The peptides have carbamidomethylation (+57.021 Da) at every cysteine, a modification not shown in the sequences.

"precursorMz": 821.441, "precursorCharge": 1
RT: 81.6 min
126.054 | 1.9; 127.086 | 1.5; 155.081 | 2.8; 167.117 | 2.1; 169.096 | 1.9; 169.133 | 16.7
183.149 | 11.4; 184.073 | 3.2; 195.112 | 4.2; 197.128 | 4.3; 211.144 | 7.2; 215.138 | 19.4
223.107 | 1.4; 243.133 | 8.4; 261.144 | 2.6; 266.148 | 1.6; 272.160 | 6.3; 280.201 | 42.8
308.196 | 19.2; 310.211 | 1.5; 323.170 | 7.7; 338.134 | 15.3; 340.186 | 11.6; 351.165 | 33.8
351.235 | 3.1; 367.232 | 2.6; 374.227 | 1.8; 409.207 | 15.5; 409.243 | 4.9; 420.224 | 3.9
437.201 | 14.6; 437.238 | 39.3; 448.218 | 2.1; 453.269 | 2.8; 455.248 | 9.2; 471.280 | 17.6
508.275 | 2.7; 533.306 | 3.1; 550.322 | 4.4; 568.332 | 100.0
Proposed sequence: (pyro)-QAAPPIEL (prob. 99%)
Elemental formula: C38H60N8O12
Cleavages seen: 4 of 7
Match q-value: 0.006
Protein: Pre-mRNA-processing factor 40 homolog A (PRPF40A, O75400)
Position in protein: 756-763
Order not shown by the fragments: Q1-A3, E7-L8
Peak assignments:
126.054 | 1.9 = unassigned; 127.086 | 1.5 = unassigned; 155.081 | 2.8 = a_2; 167.117 | 2.1 = unassigned; 169.096 | 1.9 = unassigned; 169.133 | 16.7 = unassigned
183.149 | 11.4 = unassigned; 184.073 | 3.2 = unassigned; 195.112 | 4.2 = unassigned; 197.128 | 4.3 = unassigned; 211.144 | 7.2 = unassigned; 215.138 | 19.4 = unassigned
223.107 | 1.4 = unassigned; 243.133 | 8.4 = y_2-H2O; 261.144 | 2.6 = y_2; 266.148 | 1.6 = internal-APP; 272.160 | 6.3 = unassigned; 280.201 | 42.8 = unassigned
308.196 | 19.2 = internal-PPI; 310.211 | 1.5 = unassigned; 323.170 | 7.7 = a_4; 338.134 | 15.3 = unassigned; 340.186 | 11.6 = internal-PIE; 351.165 | 33.8 = b_4
351.235 | 3.1 = unassigned; 367.232 | 2.6 = unassigned; 374.227 | 1.8 = y_3; 409.207 | 15.5 = unassigned; 409.243 | 4.9 = unassigned; 420.224 | 3.9 = a_5
437.201 | 14.6 = unassigned; 437.238 | 39.3 = internal-PPIE; 448.218 | 2.1 = b_5; 453.269 | 2.8 = y_4-H2O; 455.248 | 9.2 = unassigned; 471.280 | 17.6 = y_4
508.275 | 2.7 = unassigned; 533.306 | 3.1 = unassigned; 550.322 | 4.4 = y_5-H2O; 568.332 | 100.0 = y_5

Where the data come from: Sample details: organism: Homo sapiens infected with Mycobacterium bovis BCG; strain: THP-1; material: macrophage-like cells (PMA-differentiated); treatment: infection with BCG-GFP; extract: HLA class I-bound peptides (W6/32 immunoprecipitation); fraction: pooled odd HPLC fractions. Data were acquired on peptides that had not been treated with a protease. These spectra were measured on Orbitrap Fusion Lumos.